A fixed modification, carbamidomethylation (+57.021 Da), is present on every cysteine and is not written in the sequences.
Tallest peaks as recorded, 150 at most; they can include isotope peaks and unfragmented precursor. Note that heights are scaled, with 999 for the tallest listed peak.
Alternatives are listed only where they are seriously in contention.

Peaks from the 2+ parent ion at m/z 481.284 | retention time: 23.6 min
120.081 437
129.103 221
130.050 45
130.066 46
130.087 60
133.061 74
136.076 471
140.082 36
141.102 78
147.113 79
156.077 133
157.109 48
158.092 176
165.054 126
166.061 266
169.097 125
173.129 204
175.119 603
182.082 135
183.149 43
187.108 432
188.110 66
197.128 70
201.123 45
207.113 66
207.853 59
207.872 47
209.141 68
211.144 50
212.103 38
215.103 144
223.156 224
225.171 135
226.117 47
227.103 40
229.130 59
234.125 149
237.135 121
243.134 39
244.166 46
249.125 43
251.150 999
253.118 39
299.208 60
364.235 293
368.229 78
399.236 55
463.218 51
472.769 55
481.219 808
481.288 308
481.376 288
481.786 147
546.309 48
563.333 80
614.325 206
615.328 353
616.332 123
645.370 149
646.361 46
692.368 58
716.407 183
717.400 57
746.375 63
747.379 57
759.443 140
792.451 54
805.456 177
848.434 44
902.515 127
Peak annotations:
- 175.12: y1 +R
- 563.33: y5
- 692.37: y6 +E
- 805.46: y7 +L
- 399.24: b3 +RLE
- 546.31: b4 +F
- 645.37: b5 +V
- 716.41: b6 +A
- 157.11: y1-18
- 158.09: y1-17
- 229.13: y2-17
- 472.77: precursor-17^2
- 120.08: Imm-F
Peptide call: RLEFVAAR, probability 0.99
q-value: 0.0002 | Protein match: Poliovirus receptor (PVR, P15151) | Location: 91-98 | Protein's organism: Homo sapiens | Neutral mass: 960.553 Da | Order not fixed by the main ion series: none

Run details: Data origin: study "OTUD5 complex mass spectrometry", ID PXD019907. The sample material stems from Homo sapiens. Sample conditions: strain: Hep3B; material: nuclear extract; genotype: stable Flag-OTUD5 overexpression; treatment: bait: Flag-OTUD5; medium: DMEM with 10% FBS; extract: anti-Flag M2 immunoprecipitation. The sample was digested using trypsin. Instrument = Q Exactive HF; fragmentation = HCD.